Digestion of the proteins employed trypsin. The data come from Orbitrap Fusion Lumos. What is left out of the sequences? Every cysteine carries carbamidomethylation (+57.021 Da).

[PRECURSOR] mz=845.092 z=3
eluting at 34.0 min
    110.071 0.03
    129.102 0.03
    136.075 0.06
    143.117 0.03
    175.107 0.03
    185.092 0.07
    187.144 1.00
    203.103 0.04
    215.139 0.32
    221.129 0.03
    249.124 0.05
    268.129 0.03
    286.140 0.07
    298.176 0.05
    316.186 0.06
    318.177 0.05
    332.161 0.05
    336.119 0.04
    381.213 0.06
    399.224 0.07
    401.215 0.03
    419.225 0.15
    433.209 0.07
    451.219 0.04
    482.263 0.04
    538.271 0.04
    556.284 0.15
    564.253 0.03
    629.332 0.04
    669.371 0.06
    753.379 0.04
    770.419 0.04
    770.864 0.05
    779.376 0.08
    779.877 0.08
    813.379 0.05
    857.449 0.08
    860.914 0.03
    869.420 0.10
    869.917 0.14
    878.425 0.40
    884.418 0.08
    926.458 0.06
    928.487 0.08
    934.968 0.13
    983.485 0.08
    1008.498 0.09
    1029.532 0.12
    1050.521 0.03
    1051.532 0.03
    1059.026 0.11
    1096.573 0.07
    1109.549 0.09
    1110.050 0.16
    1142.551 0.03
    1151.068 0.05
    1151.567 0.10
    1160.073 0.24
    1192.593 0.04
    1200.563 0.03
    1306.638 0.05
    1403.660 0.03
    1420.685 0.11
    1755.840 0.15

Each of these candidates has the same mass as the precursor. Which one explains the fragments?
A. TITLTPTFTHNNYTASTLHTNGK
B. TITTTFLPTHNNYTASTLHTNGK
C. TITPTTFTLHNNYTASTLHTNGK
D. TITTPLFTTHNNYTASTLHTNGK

Pick B, TITTTFLPTHNNYTASTLHTNGK. Matched b and y ions per candidate: 16 for A, 21 for B, 16 for C and 17 for D.

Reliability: 0.99
Assigned peaks: 187.144 a2, 878.425 y16 2+, 215.139 b2, 1160.073 y21 2+, 1110.050 y20 2+ 13C, 1755.840 y16, 556.284 y5, 419.225 y4, 869.917 y16-NH3 2+, 934.968 y17 2+, 1029.532 y10, 1059.026 y19 2+, 1420.685 y13, 869.420 y16-H2O 2+, 1151.567 y21-NH3 2+, 1008.498 y18 2+, 1109.549 y20 2+, 928.487 y9, 857.449 y8, 779.877 y14 2+ 13C, 779.376 y14 2+, 185.092 internal-TT-H2O, 399.224 b4-H2O, 316.186 b3, 136.075 imm. Y, 669.371 y6, 926.458 y17-NH3 2+, 298.176 b3-H2O, 318.177 y3, 1151.068 y21-H2O 2+, 770.864 y14-NH3 2+, 1306.638 y12, 249.124 internal-TF, 451.219 internal-TTTF, 203.103 internal-TT, 1192.593 y11, 538.271 y5-H2O, 770.419 y7, 110.071 imm. H, 1403.660 y13-NH3, 221.129 internal-TF-CO, 129.102 y1-H2O, 564.253 internal-PTHNN, 1050.521 y19-NH3 2+, 175.107 internal-TT-CO, 401.215 y4-H2O
Probably co-isolated: YGDEQLVMKEDFSK [z=2] - 336.119 b3, 381.213 y3, 753.379 y6, 884.418 y7, 983.485 y8, 1096.573 y9